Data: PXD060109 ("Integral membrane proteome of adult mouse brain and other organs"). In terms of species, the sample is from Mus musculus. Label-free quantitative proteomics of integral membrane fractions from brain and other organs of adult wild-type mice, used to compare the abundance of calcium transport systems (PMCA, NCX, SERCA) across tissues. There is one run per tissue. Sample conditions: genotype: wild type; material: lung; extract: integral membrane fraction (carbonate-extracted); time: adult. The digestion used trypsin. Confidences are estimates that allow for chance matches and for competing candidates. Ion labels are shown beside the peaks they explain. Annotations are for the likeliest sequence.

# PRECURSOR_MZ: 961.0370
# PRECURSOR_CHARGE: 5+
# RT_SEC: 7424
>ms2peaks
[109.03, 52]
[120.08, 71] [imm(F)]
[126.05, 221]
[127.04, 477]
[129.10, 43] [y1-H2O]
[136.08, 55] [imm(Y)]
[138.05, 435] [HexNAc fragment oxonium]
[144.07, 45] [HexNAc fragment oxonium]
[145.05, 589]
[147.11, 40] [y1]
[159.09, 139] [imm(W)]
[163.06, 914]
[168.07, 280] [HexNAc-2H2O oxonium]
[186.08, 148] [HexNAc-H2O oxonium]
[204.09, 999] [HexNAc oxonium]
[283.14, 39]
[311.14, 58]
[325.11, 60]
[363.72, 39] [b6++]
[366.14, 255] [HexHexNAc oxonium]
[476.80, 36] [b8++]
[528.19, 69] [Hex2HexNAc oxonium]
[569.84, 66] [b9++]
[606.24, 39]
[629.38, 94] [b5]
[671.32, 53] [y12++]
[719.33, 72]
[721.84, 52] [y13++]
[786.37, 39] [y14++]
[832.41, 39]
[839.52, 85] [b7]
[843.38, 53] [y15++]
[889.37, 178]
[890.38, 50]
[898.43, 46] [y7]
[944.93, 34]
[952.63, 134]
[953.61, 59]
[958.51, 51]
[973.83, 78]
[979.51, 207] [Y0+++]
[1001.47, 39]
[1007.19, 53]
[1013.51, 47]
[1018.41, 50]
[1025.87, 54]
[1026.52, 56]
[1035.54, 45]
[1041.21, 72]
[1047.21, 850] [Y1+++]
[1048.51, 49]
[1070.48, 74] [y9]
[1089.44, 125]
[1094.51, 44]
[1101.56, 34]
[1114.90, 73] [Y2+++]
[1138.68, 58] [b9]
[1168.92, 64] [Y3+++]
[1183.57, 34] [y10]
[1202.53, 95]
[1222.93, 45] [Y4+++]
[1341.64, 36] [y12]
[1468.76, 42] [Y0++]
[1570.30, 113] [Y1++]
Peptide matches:
1. RPYIVPILWLN[Glycan:HexNAc2Hex9]ETGTIGDEKAEM[Oxidation]FK, probable, 90%
Chemical formula: C205H326N34O94S
Monoisotopic mass: 4800.1495 Da
Matched intensity: 55%
Bonds covered: 13 of 24
Taxon: Mus musculus
Precursor neutral mass: 4800.149 Da
Order taken from the database: R1-V5, G14-T15, G17-D18, E19-F24